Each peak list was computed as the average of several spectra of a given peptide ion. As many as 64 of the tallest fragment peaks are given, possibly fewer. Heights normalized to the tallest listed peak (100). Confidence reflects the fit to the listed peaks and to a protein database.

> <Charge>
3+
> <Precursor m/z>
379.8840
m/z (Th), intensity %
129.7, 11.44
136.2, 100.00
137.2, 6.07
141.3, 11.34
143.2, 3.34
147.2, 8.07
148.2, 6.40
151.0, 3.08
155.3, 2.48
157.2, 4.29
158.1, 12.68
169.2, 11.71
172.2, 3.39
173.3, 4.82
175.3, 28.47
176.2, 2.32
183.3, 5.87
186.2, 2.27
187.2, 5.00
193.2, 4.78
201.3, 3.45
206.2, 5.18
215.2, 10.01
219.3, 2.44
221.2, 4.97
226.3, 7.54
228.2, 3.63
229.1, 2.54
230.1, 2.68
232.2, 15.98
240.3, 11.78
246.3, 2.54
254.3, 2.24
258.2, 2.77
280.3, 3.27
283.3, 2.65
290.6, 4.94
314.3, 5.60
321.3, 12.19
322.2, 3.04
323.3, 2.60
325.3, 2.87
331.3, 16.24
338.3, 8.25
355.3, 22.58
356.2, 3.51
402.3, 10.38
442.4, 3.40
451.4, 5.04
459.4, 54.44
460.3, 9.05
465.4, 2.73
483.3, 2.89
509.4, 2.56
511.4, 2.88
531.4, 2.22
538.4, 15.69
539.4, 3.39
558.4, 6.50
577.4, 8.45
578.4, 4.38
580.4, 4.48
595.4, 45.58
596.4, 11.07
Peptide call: PKPAADVGAVGR - 0.99
Modifications: none; Molecular formula: C49H84N16O15; Theoretical neutral mass: 1136.6302 Da; Intensity explained: 30%; Bonds covered: 8 of 11; Order not shown by the fragments: P1-K2, P3-A5
Annotation: 158.1 [y1-NH3], 175.3 [y1], 215.2 [y2-NH3], 226.3 [b2], 232.2 [y2], 331.3 [y3], 402.3 [y4], 459.4 [y5], 460.3 [y5 isotope], 465.4 [b5], 558.4 [y6], 580.4 [b6]

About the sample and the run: Organism(s): Zea mays. Fragmented by HCD. Fragment m/z values are accurate only to about 0.5.